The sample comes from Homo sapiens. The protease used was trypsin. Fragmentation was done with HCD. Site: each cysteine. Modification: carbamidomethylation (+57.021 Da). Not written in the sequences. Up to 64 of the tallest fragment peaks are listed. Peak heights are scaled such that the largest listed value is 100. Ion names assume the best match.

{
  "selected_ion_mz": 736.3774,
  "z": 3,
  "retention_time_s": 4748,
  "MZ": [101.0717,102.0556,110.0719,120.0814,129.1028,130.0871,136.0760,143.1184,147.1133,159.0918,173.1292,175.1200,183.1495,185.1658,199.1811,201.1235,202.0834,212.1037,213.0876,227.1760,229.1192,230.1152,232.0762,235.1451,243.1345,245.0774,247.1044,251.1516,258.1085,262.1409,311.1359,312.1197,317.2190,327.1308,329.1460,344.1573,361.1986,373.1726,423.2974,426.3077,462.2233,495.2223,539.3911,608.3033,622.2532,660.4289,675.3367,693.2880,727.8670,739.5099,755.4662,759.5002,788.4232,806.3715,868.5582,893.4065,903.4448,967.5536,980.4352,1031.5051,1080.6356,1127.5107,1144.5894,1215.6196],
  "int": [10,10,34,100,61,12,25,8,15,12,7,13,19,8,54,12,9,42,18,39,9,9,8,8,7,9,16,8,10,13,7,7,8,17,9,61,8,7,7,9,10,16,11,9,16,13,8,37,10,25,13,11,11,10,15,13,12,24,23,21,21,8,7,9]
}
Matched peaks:
147.11 → y(1)
262.14 → y(2)
462.22 → y(4)
622.25 → y(5)
693.29 → y(6)
806.37 → y(7)
893.41 → y(8)
980.44 → y(9)
1127.51 → y(10)
426.31 → b(4)
539.39 → b(5)
755.47 → b(7)
967.55 → b(9)
1080.64 → b(10)
129.10 → y(1)-H2O
130.09 → y(1)-NH3
373.17 → y(3)-H2O
1031.51 → y(19)-NH3²⁺
102.06 → imm(E)
120.08 → imm(F)
Peptide call: KVVVIDTPDLFSSIACAEDK
Assignment confidence: high, 99%
Alternatives: -
Formula: C97H159N23O33S
Precursor mass error: -4.0 ppm
Share of listed intensity explained: 40%
Protein match: GTPase IMAP family member 8 (GIMAP8, Q8ND71)
Residues: 60-79
Protein's organism: Homo sapiens